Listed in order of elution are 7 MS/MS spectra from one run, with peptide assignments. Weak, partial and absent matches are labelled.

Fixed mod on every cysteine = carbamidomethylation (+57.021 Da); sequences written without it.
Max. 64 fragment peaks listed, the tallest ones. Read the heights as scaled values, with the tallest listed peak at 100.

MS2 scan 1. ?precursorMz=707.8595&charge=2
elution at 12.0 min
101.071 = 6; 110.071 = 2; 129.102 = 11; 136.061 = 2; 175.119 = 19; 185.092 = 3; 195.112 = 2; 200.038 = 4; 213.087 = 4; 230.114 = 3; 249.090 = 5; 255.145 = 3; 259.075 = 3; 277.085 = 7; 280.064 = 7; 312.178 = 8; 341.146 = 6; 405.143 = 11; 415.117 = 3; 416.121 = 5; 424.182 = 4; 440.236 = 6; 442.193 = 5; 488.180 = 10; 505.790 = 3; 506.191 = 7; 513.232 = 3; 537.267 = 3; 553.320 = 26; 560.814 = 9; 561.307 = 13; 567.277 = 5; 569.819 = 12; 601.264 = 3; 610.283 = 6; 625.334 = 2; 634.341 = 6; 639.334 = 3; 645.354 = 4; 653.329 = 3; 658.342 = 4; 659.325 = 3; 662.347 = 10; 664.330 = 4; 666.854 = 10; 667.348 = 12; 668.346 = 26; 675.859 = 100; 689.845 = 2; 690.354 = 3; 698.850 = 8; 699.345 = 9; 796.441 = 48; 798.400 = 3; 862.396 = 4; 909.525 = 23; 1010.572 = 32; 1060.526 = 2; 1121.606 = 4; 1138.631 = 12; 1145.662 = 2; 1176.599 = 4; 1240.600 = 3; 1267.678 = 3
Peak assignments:
y1: 175.119
y2: 312.178
y3: 440.236
y4: 553.320
y5: 668.346
y6: 796.441
y7: 909.525
y8: 1010.572
y8++: 505.790
y9: 1138.631
y9++: 569.819
y10: 1267.678
y10++: 634.341
b2: 277.085
b3: 405.143
b4: 506.191
b7: 862.396
b10: 1240.600
y9-NH3: 1121.606
y9-H2O++: 560.814
y9-NH3++: 561.307
y10-H2O++: 625.334
b2-CH4SO: 213.087
b2-H2O: 259.075
b3-CH4SO: 341.146
b4-CH4SO: 442.193
b4-H2O: 488.180
b5-H2O: 601.264
b7-CH4SO: 798.400
b10-CH4SO: 1176.599
a2: 249.090
prec-CH4SO++: 675.859
prec-H2O++: 698.850
prec-NH3++: 699.345
int. QT: 230.114
imm Q: 101.071
imm H: 110.071
Possible peptides:
  M(ox)EQTIKDLQHR - high
Mass error: +0.7 ppm
Backbone bonds with an ion: 10 of 10
Neutral mass: 1413.704 Da

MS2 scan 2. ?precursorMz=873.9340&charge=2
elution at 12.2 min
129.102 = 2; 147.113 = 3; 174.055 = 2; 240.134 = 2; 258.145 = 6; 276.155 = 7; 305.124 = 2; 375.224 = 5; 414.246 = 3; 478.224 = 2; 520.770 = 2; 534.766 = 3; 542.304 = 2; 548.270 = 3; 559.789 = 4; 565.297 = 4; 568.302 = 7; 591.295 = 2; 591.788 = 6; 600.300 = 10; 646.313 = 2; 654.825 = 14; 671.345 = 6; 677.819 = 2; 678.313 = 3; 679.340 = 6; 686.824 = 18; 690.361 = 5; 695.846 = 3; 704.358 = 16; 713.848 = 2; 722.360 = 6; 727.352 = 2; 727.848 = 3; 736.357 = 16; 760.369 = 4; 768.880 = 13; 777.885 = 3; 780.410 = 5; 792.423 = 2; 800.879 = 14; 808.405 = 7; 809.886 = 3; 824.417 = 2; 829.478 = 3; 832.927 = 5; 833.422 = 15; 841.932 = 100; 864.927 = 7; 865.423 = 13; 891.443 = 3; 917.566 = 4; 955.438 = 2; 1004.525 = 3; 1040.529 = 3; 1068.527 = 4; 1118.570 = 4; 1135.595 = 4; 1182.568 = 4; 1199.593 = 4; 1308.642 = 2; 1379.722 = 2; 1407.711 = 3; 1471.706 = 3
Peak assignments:
y1: 147.113
y2: 276.155
y3: 375.224
y4: 565.297
y5: 679.340
y6: 792.423
b3: 414.246
b4: 542.304
b5: 671.345
b6: 808.405
b7: 955.438
b7++: 478.224
b8: 1068.527
b8++: 534.766
b9: 1182.568
b9++: 591.788
b10++: 686.824
b11: 1471.706
b11++: 736.357
b12++: 800.879
y1-H2O: 129.102
y2-H2O: 258.145
y4-NH3: 548.270
b7-CH4SO: 891.443
b8-CH4SO: 1004.525
b9-CH4SO: 1118.570
b10-CH4SO: 1308.642
b10-H2O++: 677.819
b10-NH3++: 678.313
b11-CH4SO: 1407.711
b11-H2O++: 727.352
b11-NH3++: 727.848
a6: 780.410
a8: 1040.529
prec-CH4SO++: 841.932
prec-H2O++: 864.927
prec-NH3++: 865.423
Possible peptides:
  RKEQEHM(ox)INW(kyn)VEK - fairly high
Mass error: +0.9 ppm
Backbone bonds with an ion: 10 of 12
Organism: Homo sapiens
Neutral mass: 1745.853 Da

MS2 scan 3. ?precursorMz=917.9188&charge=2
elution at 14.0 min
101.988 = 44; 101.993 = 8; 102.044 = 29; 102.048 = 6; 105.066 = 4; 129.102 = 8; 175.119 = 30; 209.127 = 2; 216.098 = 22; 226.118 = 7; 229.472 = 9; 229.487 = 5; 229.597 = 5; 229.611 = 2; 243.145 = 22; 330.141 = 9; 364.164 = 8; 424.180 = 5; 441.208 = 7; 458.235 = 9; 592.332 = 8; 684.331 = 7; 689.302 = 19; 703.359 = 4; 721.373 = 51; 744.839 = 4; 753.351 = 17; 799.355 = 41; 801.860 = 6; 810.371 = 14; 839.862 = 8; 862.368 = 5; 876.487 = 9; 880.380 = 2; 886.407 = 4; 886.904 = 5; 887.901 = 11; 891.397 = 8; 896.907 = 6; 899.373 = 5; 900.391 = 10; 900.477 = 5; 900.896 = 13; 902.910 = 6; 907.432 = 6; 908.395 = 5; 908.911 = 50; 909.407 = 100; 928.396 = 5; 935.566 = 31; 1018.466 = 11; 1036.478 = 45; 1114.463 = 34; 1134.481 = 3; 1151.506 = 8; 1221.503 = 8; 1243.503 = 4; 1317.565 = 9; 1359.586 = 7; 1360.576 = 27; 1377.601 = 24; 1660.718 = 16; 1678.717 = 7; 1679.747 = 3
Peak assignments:
y1: 175.119
y4: 592.332
y5: 721.373
y7: 907.432
y8: 1036.478
y9: 1151.506
y11: 1377.601
y11++: 689.302
y12++: 753.351
y13++: 810.371
b2: 216.098
b3: 330.141
b4: 458.235
b6: 684.331
b7: 799.355
b8: 928.396
b10: 1114.463
b11: 1243.503
b14: 1660.718
y5-H2O: 703.359
y8-H2O: 1018.466
y9-NH3: 1134.481
y11-H2O: 1359.586
y11-NH3: 1360.576
y12-NH3++: 744.839
y13-NH3++: 801.860
b4-NH3: 441.208
prec-H2O++: 908.911
prec-NH3++: 909.407
int. NK: 243.145
Possible peptides:
  SQNKPEDEADEW(kyn)ARR - fairly high
Mass error: -0.6 ppm
Backbone bonds with an ion: 9 of 14
Organism: Homo sapiens
Neutral mass: 1833.823 Da

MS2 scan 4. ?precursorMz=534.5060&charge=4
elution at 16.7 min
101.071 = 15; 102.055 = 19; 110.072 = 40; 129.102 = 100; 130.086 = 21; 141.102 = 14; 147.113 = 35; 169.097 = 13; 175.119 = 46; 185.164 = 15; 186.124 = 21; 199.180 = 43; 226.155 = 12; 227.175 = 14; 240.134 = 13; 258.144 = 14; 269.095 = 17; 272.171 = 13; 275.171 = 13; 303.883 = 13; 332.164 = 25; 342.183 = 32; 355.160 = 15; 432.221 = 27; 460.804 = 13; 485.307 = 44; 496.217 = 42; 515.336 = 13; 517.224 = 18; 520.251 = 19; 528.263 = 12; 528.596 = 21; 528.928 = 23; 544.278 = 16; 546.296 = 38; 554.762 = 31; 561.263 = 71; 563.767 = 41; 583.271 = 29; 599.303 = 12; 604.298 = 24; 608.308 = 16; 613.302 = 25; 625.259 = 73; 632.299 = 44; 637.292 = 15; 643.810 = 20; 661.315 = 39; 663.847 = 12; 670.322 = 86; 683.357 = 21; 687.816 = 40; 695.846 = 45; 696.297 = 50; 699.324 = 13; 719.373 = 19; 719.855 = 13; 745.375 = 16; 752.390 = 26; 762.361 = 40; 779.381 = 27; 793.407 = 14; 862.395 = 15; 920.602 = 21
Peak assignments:
y1: 175.119
y4: 496.217
y5: 625.259
y6: 696.297
b6: 779.381
b8++: 520.251
b9++: 563.767
b10++: 613.302
b11++: 670.322
b12++: 719.855
y4-CH4SO: 432.221
y5-CH4SO: 561.263
y6-CH4SO: 632.299
b2-NH3: 240.134
b9-H2O++: 554.762
b10-H2O++: 604.298
b11-H2O++: 661.315
imm Q: 101.071
imm E: 102.055
imm H: 110.072
Possible peptides:
  KQQEHQPYSVNVAESM(ox)SR with an M+1 precursor - high
Backbone bonds with an ion: 9 of 17
Organism: Homo sapiens
Neutral mass: 2133.995 Da (M+1 peak)

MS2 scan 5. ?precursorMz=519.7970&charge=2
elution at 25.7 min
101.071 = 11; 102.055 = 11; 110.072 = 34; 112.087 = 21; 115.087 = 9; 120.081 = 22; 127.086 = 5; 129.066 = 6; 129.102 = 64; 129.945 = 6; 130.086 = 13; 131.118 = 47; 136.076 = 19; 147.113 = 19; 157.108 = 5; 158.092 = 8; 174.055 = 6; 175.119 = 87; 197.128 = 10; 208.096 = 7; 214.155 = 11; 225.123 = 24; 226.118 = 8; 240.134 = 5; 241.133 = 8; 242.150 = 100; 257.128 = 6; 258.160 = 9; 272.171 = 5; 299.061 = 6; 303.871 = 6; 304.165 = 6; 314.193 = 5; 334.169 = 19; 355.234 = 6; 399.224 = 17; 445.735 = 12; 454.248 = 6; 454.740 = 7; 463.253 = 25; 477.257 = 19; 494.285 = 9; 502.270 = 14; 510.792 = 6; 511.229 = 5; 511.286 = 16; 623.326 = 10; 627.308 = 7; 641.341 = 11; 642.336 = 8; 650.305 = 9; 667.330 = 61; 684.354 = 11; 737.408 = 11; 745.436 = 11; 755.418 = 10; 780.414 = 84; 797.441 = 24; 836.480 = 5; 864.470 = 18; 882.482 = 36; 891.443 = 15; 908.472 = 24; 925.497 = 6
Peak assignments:
y1: 175.119
y3: 494.285
y4: 684.354
y5: 797.441
y5++: 399.224
y6: 925.497
y6++: 463.253
b2: 242.150
b3: 355.234
b6: 864.470
y1-H2O: 157.108
y1-NH3: 158.092
y2-NH3: 314.193
y3-NH3: 477.257
y4-NH3: 667.330
y4-NH3++: 334.169
y5-NH3: 780.414
y6-NH3: 908.472
y6-NH3++: 454.740
b2-NH3: 225.123
a2: 214.155
a6: 836.480
prec-H2O++: 510.792
prec-NH3++: 511.286
int. IW(kyn): 304.165
int. IW(kyn)YR: 623.326
imm Q: 101.071
imm R-NH3: 112.087
imm Y: 136.076
Possible peptides:
  LQIW(kyn)YRR - fairly high
Mass error: +2.3 ppm
Backbone bonds with an ion: 5 of 6
Organism: Homo sapiens
Neutral mass: 1037.579 Da

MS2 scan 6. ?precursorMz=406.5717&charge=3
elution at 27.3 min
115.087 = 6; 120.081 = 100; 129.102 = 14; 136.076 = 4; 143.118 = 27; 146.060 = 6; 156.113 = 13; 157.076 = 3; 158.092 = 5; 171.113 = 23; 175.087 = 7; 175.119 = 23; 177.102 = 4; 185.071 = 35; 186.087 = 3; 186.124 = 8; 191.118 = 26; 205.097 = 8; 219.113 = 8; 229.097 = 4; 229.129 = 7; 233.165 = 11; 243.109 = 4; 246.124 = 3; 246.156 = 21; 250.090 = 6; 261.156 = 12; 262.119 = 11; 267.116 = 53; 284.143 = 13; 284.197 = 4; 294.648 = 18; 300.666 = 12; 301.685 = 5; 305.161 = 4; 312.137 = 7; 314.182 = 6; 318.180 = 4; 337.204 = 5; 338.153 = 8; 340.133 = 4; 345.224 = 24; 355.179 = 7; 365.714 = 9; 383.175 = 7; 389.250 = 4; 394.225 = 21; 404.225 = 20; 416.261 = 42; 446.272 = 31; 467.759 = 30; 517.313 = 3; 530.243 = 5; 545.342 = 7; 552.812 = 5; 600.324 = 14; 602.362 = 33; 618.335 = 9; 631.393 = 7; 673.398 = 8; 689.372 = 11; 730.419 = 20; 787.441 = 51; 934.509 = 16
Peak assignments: no ion series assigned
Possible peptides: none found
Neutral mass: 1216.693 Da

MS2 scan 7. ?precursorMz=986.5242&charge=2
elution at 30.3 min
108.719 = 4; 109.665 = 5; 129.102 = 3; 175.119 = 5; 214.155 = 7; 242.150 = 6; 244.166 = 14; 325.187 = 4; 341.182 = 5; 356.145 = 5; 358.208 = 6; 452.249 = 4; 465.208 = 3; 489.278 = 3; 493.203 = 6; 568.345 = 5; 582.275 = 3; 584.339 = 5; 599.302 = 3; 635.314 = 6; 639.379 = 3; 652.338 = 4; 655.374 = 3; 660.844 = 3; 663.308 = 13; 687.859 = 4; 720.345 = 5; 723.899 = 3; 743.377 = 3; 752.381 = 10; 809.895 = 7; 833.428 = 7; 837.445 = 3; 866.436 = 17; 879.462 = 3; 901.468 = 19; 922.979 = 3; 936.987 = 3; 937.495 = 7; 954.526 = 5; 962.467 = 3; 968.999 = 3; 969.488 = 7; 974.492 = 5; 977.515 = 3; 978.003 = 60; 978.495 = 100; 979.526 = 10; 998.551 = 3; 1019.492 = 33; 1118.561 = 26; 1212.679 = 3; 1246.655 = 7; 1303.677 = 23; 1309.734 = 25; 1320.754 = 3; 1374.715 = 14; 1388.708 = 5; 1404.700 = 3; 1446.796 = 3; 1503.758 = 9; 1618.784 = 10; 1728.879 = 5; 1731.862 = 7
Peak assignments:
y2: 244.166
y3: 358.208
y5: 584.339
y6: 655.374
y9: 998.551
y11: 1212.679
y12: 1309.734
y13: 1446.796
y13++: 723.899
y16++: 901.468
y17++: 936.987
b6: 663.308
b9: 974.492
b13: 1388.708
b16: 1728.879
y1-H2O: 129.102
y3-NH3: 341.182
a6: 635.314
prec-H2O++: 977.515
prec-NH3++: 978.003
int. LNP: 325.187
int. PEE: 356.145
int. EHPT: 465.208
int. PEEH: 493.203
y17++ iso1: 937.495
Possible peptides:
  VAPEEHPTLLTEAP(ox)LNPK - low
Neutral mass: 1971.034 Da

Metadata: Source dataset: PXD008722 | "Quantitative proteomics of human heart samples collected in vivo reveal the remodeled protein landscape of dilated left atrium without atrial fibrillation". Species sampled: Homo sapiens. Recorded for this sample: material: right atrium biopsy; clinical group: mitral valve regurgitation; fraction: 7. Digest: trypsin. Spectra were recorded on Q Exactive using HCD fragmentation.